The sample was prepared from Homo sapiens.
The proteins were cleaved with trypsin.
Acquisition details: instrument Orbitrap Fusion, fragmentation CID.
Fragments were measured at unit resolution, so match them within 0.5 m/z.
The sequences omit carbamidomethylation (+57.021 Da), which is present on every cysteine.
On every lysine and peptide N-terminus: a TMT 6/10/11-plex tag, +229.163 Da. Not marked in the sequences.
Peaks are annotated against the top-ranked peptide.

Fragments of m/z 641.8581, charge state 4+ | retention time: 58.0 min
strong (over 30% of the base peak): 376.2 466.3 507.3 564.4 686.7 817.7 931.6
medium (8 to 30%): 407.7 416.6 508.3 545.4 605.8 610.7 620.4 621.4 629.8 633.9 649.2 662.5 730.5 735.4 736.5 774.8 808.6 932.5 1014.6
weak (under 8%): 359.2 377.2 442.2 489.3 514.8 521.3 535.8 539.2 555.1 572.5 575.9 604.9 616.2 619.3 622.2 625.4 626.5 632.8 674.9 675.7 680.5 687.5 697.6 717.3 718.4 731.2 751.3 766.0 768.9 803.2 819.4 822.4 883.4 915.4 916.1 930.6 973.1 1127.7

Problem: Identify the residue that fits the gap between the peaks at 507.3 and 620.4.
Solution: Gap: 113.1 | Match: leucine or isoleucine (L/I) | Residue mass: 113.1

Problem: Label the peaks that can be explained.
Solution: {"y1": 376.2, "y2": 507.3, "y3": 620.4, "y4": 751.3, "y9++": 633.9, "y10++": 662.5, "y13++": 768.9, "y14++": 817.7, "y16++": 915.4, "b3": 521.3, "b5": 735.4, "b7": 931.6, "b7++": 466.3, "b11++": 621.4, "b18++": 973.1, "y2-H2O": 489.3, "y14-H2O++": 808.6, "b5-H2O": 717.3, "y1 M+1": 377.2, "y2 M+1": 508.3, "b5 M+1": 736.5, "b7 M+1": 932.5}

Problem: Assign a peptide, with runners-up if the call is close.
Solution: AGYITPVPGGVGPM(ox)TVAMLMK (0.95)

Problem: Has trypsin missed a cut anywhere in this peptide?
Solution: Zero missed sites.

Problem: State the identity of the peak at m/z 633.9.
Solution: The signal at m/z 633.9 is annotated y9++: the last 9 residues (PMTVAMLMK), charge 2+.